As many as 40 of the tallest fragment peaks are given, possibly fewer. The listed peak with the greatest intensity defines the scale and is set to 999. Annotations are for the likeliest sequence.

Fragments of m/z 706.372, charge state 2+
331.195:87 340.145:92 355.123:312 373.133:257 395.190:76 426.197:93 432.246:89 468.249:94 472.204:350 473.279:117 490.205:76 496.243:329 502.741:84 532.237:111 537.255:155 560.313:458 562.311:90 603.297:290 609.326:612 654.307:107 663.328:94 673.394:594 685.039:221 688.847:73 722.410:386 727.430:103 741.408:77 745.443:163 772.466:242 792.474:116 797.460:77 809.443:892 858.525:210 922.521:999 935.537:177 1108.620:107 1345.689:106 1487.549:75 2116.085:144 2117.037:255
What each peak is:
- y3-CH4SO, 331.195
- b4-H2O, 373.133
- y3, 395.190
- y4-CH4SO, 432.246
- b5-H2O, 472.204
- b5, 490.205
- y4, 496.243
- b6, 603.297
- y5, 609.326
- y6, 722.410
- y7-CH4SO, 745.443
- y7, 809.443
- y8-CH4SO, 858.525
- y8, 922.521
- y10, 1108.620
Top hit: DSTSVLSILTM(ox)TK 99%
Molecular formula: C59H106N14O23S; Calculated monoisotopic mass: 1410.7276 Da; Share of listed intensity explained: 55%; Bond coverage: 7 of 12

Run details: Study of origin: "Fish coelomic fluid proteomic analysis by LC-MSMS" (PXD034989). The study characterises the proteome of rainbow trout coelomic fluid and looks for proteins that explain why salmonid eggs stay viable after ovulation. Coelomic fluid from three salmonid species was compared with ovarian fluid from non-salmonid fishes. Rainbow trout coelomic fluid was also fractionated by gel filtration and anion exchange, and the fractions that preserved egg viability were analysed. The peptides come from proteins digested with trypsin. Mass spectrometer used: timsTOF Pro.